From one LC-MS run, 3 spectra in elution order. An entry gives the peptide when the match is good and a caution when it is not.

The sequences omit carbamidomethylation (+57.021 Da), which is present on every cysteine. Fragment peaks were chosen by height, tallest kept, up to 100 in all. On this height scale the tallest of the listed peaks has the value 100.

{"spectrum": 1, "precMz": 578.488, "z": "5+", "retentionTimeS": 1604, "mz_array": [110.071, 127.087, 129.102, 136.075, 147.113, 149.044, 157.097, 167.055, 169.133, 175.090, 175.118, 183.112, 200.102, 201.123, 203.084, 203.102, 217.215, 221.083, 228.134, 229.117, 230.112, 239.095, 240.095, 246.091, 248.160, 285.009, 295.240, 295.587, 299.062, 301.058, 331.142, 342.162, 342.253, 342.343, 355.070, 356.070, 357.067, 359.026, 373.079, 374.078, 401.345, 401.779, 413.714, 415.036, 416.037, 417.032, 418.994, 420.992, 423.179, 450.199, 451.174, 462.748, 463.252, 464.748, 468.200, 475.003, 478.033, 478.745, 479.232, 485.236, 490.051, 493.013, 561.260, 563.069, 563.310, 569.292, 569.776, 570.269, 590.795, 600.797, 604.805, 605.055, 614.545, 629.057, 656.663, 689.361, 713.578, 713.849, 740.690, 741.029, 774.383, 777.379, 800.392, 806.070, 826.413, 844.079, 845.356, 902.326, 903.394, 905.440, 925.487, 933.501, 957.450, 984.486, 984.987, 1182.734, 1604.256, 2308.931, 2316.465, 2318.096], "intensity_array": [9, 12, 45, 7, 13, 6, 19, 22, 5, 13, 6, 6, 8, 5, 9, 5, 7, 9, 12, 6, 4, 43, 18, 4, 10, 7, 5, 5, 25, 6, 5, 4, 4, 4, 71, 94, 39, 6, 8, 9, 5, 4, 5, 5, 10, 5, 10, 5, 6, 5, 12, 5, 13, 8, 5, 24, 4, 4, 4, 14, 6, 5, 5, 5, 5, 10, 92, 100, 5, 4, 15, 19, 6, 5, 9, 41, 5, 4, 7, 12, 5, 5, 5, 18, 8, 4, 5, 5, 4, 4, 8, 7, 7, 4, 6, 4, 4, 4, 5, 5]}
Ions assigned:
m/z 110.071: imm H
m/z 129.102: a2+
m/z 157.097: b2+
m/z 175.118: y1+
m/z 228.134: b3+
m/z 563.310: y5+
m/z 570.269: b6+
m/z 656.663: y18+++
m/z 740.690: y20+++
m/z 741.029: y20+++ 13C
m/z 806.070: y22+++
m/z 844.079: y23+++
m/z 903.394: b9-H2O+
m/z 905.440: b26+++
m/z 933.501: y8+
m/z 984.486: y18++
m/z 984.987: y18++ 13C
Possible identities: {"GVAMNPVDHPHGGGNHQHIGK[GG]ASTISR": 0.45}

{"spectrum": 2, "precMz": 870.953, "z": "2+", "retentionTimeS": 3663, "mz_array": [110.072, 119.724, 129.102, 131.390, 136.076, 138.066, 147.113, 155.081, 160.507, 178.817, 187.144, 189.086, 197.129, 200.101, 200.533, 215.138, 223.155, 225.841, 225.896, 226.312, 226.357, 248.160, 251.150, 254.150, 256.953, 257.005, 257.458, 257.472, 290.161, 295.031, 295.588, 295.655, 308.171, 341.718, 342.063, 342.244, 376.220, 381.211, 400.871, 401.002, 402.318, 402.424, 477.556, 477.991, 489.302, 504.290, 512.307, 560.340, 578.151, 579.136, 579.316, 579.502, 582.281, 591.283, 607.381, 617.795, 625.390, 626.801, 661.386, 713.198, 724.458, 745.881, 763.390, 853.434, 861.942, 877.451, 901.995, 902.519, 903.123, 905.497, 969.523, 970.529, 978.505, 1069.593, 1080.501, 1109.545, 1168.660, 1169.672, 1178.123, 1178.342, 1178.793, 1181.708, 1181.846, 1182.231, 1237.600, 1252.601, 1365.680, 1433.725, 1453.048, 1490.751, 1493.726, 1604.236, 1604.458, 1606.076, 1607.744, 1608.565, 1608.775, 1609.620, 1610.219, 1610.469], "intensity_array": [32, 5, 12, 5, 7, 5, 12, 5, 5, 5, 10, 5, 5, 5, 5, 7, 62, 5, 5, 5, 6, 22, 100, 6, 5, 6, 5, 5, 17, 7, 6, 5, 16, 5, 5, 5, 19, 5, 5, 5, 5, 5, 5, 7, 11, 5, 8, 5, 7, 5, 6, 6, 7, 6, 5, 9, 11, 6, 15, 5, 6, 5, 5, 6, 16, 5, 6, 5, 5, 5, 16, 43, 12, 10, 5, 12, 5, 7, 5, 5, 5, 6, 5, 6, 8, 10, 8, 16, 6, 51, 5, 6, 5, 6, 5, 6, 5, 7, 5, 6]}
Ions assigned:
m/z 110.072: imm H
m/z 129.102: y1-H2O+
m/z 147.113: y1+
m/z 155.081: GP internal
m/z 197.129: PV internal
m/z 223.155: a2+
m/z 248.160: y2+
m/z 251.150: b2+
m/z 254.150: GPV internal
m/z 290.161: b3-H2O+
m/z 308.171: b3+
m/z 376.220: y4+
m/z 489.302: y5+
m/z 504.290: b5+
m/z 560.340: y6+
m/z 582.281: b11-H2O++
m/z 591.283: b11++
m/z 617.795: b12-H2O++
m/z 626.801: b12++
m/z 661.386: y7+
m/z 745.881: y15++
m/z 763.390: b7+
m/z 861.942: parent-H2O++
m/z 877.451: y9+
m/z 978.505: y10+
m/z 1080.501: b10+
m/z 1109.545: y11+
m/z 1237.600: y12+
m/z 1252.601: b12+
m/z 1365.680: b13+
m/z 1433.725: y14+
m/z 1490.751: y15+
m/z 1493.726: b15+
Possible identities: {"HLGPVQMTTDTALGATK": 0.99}
Elemental formula: C74H125N21O25S | Calculated monoisotopic mass: 1739.8876 Da | Species: Phaffia rhodozyma

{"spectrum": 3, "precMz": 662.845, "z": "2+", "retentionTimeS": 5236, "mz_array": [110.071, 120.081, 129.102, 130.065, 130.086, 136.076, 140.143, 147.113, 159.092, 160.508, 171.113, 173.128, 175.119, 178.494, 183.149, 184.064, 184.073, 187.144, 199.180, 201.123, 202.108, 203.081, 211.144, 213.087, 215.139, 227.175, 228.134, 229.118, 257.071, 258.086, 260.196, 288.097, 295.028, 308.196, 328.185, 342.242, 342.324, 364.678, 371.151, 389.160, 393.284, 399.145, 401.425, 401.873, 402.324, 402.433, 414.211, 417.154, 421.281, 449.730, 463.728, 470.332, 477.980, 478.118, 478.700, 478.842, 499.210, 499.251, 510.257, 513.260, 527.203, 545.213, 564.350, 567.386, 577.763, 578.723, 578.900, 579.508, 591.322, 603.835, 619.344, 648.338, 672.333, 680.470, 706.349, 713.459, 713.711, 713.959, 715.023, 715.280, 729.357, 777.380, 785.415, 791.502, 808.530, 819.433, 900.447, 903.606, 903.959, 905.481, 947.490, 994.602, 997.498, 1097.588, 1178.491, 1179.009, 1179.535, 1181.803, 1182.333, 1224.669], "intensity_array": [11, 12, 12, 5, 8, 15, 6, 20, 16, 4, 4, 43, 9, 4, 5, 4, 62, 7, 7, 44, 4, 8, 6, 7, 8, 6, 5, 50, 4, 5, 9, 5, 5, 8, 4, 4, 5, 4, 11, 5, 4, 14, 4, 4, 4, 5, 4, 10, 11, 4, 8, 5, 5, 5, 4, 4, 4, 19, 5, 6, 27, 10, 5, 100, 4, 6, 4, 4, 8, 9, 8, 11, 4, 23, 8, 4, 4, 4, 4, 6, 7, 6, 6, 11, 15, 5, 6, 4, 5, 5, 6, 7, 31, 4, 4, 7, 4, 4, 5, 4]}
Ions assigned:
m/z 120.081: imm F
m/z 129.102: y1-H2O+
m/z 130.086: y1-NH3+
m/z 136.076: imm Y
m/z 147.113: y1+
m/z 201.123: a2+
m/z 229.118: b2+
m/z 328.185: b3+
m/z 499.251: y8++
m/z 672.333: y5+
m/z 785.415: y6+
m/z 900.447: y7+
m/z 997.498: y8+
Possible identities: {"DLVPDLTNFYK": 0.80}

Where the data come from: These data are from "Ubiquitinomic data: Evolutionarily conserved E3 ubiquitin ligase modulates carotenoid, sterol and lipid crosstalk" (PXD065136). In terms of species, the sample is from Phaffia rhodozyma. The digestion used trypsin. Data were collected with HCD fragmentation on Q Exactive HF-X.